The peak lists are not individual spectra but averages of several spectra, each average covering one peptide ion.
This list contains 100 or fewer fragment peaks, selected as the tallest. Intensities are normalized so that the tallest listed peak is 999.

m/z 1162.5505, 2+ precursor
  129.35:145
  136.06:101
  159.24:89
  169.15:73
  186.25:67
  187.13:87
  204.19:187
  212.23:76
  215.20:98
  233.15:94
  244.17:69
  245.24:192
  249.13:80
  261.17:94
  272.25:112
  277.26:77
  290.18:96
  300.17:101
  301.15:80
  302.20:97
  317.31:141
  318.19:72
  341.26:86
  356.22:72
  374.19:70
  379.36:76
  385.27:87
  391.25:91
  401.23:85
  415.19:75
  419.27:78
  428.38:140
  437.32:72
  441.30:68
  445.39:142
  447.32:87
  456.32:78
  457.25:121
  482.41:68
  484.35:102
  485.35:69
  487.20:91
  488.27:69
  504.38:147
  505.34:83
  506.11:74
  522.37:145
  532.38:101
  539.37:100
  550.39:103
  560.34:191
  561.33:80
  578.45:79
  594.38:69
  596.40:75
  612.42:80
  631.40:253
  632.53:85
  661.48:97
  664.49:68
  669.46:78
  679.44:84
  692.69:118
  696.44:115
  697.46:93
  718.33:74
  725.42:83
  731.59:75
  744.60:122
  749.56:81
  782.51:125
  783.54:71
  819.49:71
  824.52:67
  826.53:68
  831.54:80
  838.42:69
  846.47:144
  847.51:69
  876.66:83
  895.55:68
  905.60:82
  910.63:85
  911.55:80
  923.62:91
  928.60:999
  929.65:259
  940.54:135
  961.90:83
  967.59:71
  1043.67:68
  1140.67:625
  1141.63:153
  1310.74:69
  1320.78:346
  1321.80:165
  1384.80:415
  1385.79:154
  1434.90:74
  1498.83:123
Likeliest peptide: FTMGLFENPM(+15.99)PDPSLADQLGK - 0.99
Modifications: oxidation on M10
Theoretical neutral mass: 2323.0865 Da
Bond coverage: 16 of 20
Assignments:
  928.60 y9
  1140.67 y11
  1384.80 y13
  929.65 y9+i
  631.40 y6
  560.34 y5
  204.19 y2
  1385.79 y13+i
  1141.63 y11+i
  522.37 a5 or y10²⁺
  445.39 y4
  317.31 y3
  428.38 y4-NH3
  940.54 b8
  1498.83 y14
  744.60 y7
  550.39 b5
  532.38 b5-H2O
  697.46 b6
  910.63 y9-H2O
  632.53 y6+i
  679.44 b6-H2O
  249.13 b2
  831.54 y8
  561.33 y5+i
  419.27 b4-H2O
  669.46 a6
  437.32 b4
  826.53 b7
  1043.67 y10
  186.25 y2-H2O

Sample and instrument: The biological source of the sample is Zea mays. Precursor fragmentation: HCD. Fragment tolerance: 0.5 m/z.